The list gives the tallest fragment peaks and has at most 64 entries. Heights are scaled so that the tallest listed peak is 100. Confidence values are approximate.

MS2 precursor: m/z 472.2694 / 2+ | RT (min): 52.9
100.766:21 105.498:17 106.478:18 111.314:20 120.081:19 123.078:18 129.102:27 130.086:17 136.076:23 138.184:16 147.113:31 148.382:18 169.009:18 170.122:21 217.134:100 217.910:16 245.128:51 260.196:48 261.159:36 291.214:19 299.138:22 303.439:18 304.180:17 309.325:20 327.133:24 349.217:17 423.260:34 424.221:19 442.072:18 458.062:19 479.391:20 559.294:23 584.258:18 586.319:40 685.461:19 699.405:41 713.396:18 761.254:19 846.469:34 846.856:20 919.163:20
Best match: PFIYYLK, very strong
Molecular formula: C50H70N8O10; Mass error: +2.9 ppm; Explained intensity: 55%; Backbone bonds with an ion: 6 of 6; Peptide ends: one end was not made by the enzyme; Residues the ladder does not order: none
Explained peaks:
100.766 21 none
105.498 17 none
106.478 18 none
111.314 20 none
120.081 19 immonium F
123.078 18 none
129.102 27 y(1)-H2O
130.086 17 y(1)-NH3
136.076 23 immonium Y
138.184 16 none
147.113 31 y(1)
148.382 18 none
169.009 18 none
170.122 21 none
217.134 100 a(2)
217.910 16 none
245.128 51 b(2)
260.196 48 y(2)
261.159 36 internal-FI
291.214 19 none
299.138 22 internal-YY-CO
303.439 18 none
304.180 17 none
309.325 20 none
327.133 24 internal-YY
349.217 17 none
423.260 34 y(3)
424.221 19 internal-FIY
442.072 18 none
458.062 19 none
479.391 20 none
559.294 23 none
584.258 18 none
586.319 40 y(4)
685.461 19 none
699.405 41 y(5)
713.396 18 none
761.254 19 none
846.469 34 y(6)
846.856 20 none
919.163 20 none

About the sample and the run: Enzymatic digestion was performed using trypsin. These spectra were measured on Q Exactive HF-X.